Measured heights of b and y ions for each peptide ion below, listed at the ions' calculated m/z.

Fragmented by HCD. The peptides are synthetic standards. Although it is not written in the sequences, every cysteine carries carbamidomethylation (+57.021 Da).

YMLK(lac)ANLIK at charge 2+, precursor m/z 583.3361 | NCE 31
147.113 391 y1
244.166 30 y4^2+
260.197 199 y2
295.111 498 b2
373.281 180 y3
379.742 12 y6^2+
408.195 44 b3
436.284 276 y7^2+
487.324 150 y4
501.804 20 y8^2+
558.361 469 y5
608.311 34 b4
679.348 15 b5
758.477 579 y6
793.391 11 b6
871.561 999 y7
906.475 43 b7
1002.602 163 y8

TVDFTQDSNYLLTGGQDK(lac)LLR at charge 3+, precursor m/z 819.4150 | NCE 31
175.119 665 y1
201.123 770 b2
288.203 227 y2
316.150 296 b3
401.287 100 y3
451.259 26 y7^2+
463.219 132 b4
479.769 170 y8^2+
530.293 76 y9^2+
601.403 165 y4
643.377 18 y11^2+
692.325 116 b6
716.430 245 y5
807.352 120 b7
844.489 156 y6
894.384 92 b8
901.510 335 y7
958.532 648 y8
1008.427 339 b9
1059.579 999 y9
1171.490 281 b10
1172.663 532 y10
1284.574 43 b11
1285.747 63 y11
1555.728 15 b14

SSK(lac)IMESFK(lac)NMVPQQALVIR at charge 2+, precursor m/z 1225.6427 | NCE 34
175.119 108 y1
288.203 59 y2
375.187 194 b3
387.271 53 y3
488.271 56 b4
500.355 53 y4
571.393 45 y5
619.312 23 b5
699.451 41 y6
748.355 16 b6
827.510 23 y7
835.387 16 b7
924.562 999 y8
1023.631 166 y9
1154.671 82 y10
1182.571 20 b9
1268.714 247 y11
1427.655 20 b11
1468.830 135 y12
1615.899 89 y13
1702.931 109 y14
1831.974 52 y15
1963.014 38 y16

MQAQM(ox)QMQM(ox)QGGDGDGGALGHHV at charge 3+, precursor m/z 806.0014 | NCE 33
118.086 13 y1
255.145 505 y2
260.106 999 b2
317.177 30 y6^2+
331.143 287 b3
345.688 29 y7^2+
374.198 81 y8^2+
392.204 181 y3
431.712 25 y9^2+
449.226 399 y4
459.202 178 b4
460.223 53 y10^2+
517.736 33 y11^2+
562.310 270 y5
574.758 53 y13^2+
606.237 166 b5
633.347 115 y6
690.368 139 y7
712.305 93 y15^2+
734.296 249 b6
747.390 619 y8
841.854 34 y17^2+
862.417 154 y9
865.336 130 b7
919.438 522 y10
979.401 32 y19^2+
993.395 99 b8
1034.465 219 y11
1091.486 360 y12
1148.508 751 y13
1276.567 69 y14
1423.602 100 y15

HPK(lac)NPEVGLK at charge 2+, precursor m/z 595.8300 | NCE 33
147.113 398 y1
235.119 446 b2
260.197 121 y2
317.218 298 y3
323.669 30 b5^2+
388.190 63 b6^2+
416.287 321 y4
435.235 44 b3
437.725 19 b7^2+
466.235 19 b8^2+
478.774 8 y8^2+
527.301 999 y9^2+
545.329 17 y5
549.278 176 b4
642.382 366 y6
646.331 4 b5
756.425 353 y7
775.373 225 b6
874.442 68 b7
931.463 242 b8
956.541 310 y8
1044.547 123 b9
1053.594 697 y9

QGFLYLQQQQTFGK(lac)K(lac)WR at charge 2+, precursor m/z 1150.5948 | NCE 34
175.119 923 y1
186.087 279 b2
333.156 999 b3
361.198 297 y2
446.240 234 b4
561.314 331 y3
818.452 368 y5
965.520 309 y6
1066.568 299 y7
1194.627 263 y8
1322.685 391 y9
1450.744 481 y10
1578.802 195 y11
1691.886 259 y12

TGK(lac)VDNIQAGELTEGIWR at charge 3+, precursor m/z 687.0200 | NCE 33
159.076 86 b2
175.119 367 y1
344.169 163 b6^2+
359.193 849 b3
361.198 212 y2
400.711 90 b7^2+
458.261 186 b4
464.740 96 b8^2+
474.282 100 y3
531.304 757 y4
573.288 155 b5
660.346 555 y5
687.331 573 b6
761.394 999 y6
800.415 361 b7
801.400 71 y14^2+
874.478 598 y7
928.473 104 b8
1003.521 170 y8
1056.532 52 b10
1060.542 902 y9
1131.579 823 y10
1259.638 140 y11

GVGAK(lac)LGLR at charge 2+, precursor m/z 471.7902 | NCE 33
157.097 158 b2
175.119 126 y1
214.119 106 b3
243.140 3 b5^2+
285.156 12 b4
288.203 34 y2
328.192 23 b7^2+
329.716 66 y5^2+
345.224 262 y3
365.235 16 y6^2+
384.734 3 b8^2+
393.745 12 y7^2+
443.279 32 y8^2+
458.309 375 y4
485.272 4 b5
598.356 2 b6
658.425 286 y5
729.462 104 y6
768.461 11 b8
786.483 999 y7

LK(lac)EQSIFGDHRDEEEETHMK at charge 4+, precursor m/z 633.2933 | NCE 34
147.113 280 y1
278.153 211 y2
286.158 28 b4^2+
314.207 412 b2
415.212 116 y3
443.250 220 b3
480.877 64 y11^3+
516.260 158 y4
538.227 50 y13^3+
571.309 161 b4
587.250 162 y14^3+
624.944 39 y15^3+
645.302 68 y5
652.283 65 y10^2+
658.341 272 b5
720.812 753 y11^2+
771.425 29 b6
774.345 55 y6
778.326 83 y12^2+
806.361 109 y19^3+
806.836 620 y13^2+
880.371 999 y14^2+
903.388 39 y7
936.913 131 y15^2+
980.429 194 y16^2+
1044.458 84 y17^2+
1147.457 45 y9

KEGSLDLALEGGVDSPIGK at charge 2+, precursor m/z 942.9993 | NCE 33
147.113 179 y1
258.145 70 b2
315.166 579 b3
402.198 999 b4
515.282 340 b5
630.309 64 b6
814.430 81 b8
1142.605 125 y12
1255.689 69 y13

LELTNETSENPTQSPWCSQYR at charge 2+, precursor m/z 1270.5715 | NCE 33
175.119 339 y1
243.134 521 b2
338.182 142 y2
466.241 138 y3
553.273 280 y4
700.351 149 b6
713.304 238 y5
899.383 110 y6
996.436 999 y7
1083.468 835 y8
1211.526 134 y9
1312.574 87 y10
1409.627 788 y11
1523.670 250 y12
1652.712 96 y13
1739.744 94 y14

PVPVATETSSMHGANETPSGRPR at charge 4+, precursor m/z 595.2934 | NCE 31
175.119 231 y1
197.128 999 b2
294.181 50 b3
335.193 103 y6^2+
362.188 32 y10^3+
381.195 8 y11^3+
385.717 89 y7^2+
393.250 7 b4
426.881 33 y12^3+
450.238 16 y8^2+
470.562 29 y13^3+
499.572 40 y14^3+
507.260 31 y9^2+
528.583 45 y15^3+
542.778 33 y10^2+
562.266 173 y16^3+
565.334 13 b6
571.289 309 y11^2+
605.280 36 y17^3+
619.298 10 b12^2+
638.962 268 y18^3+
639.819 270 y12^2+
662.641 413 y19^3+
669.379 72 y6
695.664 40 y20^3+
705.339 90 y13^2+
728.015 306 y21^3+
735.352 11 b22^3+
748.855 130 y14^2+
761.038 41 y22^3+
792.371 245 y15^2+
842.895 396 y16^2+
907.416 467 y17^2+
957.940 155 y18^2+
993.458 729 y19^2+
1013.512 15 y9
1042.993 122 y20^2+

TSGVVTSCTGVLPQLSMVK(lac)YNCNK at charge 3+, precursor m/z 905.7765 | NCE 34
147.113 867 y1
189.087 269 b2
246.108 537 b3
261.156 633 y2
345.177 999 b4
444.245 440 b5
545.293 334 b6

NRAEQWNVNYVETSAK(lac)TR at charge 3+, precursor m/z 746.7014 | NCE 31
175.119 577 y1
236.119 32 b4^2+
271.151 87 b2
274.164 65 y4^2+
276.167 256 y2
300.148 67 b5^2+
317.680 33 y5^2+
342.188 51 b3
393.188 11 b6^2+
450.210 100 b7^2+
471.231 106 b4
476.283 183 y3
499.744 144 b8^2+
547.320 129 y4
556.765 59 b9^2+
599.290 166 b5
634.352 362 y5
638.297 305 b10^2+
735.400 570 y6
785.369 145 b6
820.407 44 y13^2+
864.442 999 y7
899.412 452 b7
963.511 559 y8
998.480 370 b8
1112.523 186 b9
1126.574 231 y9
1240.617 89 y10
1275.587 132 b10
1339.685 68 y11